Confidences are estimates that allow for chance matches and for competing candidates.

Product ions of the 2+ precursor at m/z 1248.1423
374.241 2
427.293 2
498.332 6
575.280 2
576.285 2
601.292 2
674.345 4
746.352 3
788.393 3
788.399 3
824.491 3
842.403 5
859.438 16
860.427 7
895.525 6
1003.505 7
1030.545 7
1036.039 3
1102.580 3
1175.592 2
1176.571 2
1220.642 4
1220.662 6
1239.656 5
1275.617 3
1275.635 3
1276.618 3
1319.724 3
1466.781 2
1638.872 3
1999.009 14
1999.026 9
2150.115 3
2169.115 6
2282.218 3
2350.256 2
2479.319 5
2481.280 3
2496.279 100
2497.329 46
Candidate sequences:
* AGAFIDVNAPGYVPSGYDITQLVK | very likely, 90%
PTMs: none
Formula: C115H175N27O35
Monoisotopic mass: 2494.2744 Da
Error: -1.7 ppm
Explained intensity: 16%
Cleavages seen: 6 of 23
Neutral mass: 2494.270 Da
Residues whose order the peaks leave open: A1-D6, P10-Y12, P14-K24
Ions assigned:
575.280 b6
674.345 b7
788.393 b8
842.403 b9-NH3
859.438 b9
1175.592 y22-NH3 2+
1176.571 b12
1220.642 y11
1239.656 precursor-NH3 2+
1275.635 b13
1319.724 y12

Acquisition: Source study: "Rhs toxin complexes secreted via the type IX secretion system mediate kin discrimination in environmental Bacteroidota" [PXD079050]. Species of origin: Chryseobacterium nematophagum. Recorded for this sample: material: culture supernatant (secreted proteins); genotype: wild type; time: overnight culture; extract: TCA precipitation. Proteolysis: trypsin. Instrument used: timsTOF HT.